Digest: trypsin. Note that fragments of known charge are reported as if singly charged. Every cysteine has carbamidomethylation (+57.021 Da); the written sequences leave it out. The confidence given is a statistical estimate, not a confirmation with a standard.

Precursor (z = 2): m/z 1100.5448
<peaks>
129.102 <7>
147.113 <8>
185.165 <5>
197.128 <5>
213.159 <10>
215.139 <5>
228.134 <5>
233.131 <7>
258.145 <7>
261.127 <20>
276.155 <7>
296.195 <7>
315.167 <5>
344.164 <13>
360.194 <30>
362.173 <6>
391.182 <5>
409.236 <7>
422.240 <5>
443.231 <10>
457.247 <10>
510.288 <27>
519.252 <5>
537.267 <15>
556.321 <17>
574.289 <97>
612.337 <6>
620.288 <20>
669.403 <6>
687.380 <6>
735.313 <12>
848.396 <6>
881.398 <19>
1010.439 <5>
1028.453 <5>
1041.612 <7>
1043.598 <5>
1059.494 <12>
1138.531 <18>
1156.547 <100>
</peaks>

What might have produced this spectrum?
VLM[Oxidation]LTLQNDPPNLDTGADEK (prob. 99%)

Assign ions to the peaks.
{"y1-H2O": 129.102, "y1": 147.113, "a2": 185.165, "internal-LT-H2O": 197.128, "b2": 213.159, "internal-LT": 215.139, "internal-NL": 228.134, "internal-LM[Oxidation]-CO": 233.131, "y2-H2O": 258.145, "internal-LM[Oxidation]": 261.127, "y2": 276.155, "b3-CH4SO": 296.195, "internal-M[Oxidation]LT-H2O": 344.164, "b3": 360.194, "internal-M[Oxidation]LT": 362.173, "y3": 391.182, "internal-PPNL": 422.240, "internal-PPNLD": 537.267, "b5-H2O": 556.321, "y6": 620.288, "b6-H2O": 669.403, "y7": 735.313, "y8": 848.396, "y10": 1059.494, "y11-H2O": 1138.531, "y11": 1156.547}

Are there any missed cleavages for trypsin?
Count: 0.

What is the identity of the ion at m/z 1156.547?
The annotation at m/z 1156.547 is y11, which stands for the last 11 residues (PPNLDTGADEK), charge 1+.

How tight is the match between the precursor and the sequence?
Calculated m/z: 1100.5437; error: +1.0 ppm.

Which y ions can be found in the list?
y1, y2, y3, y6, y7, y8, y10 and y11.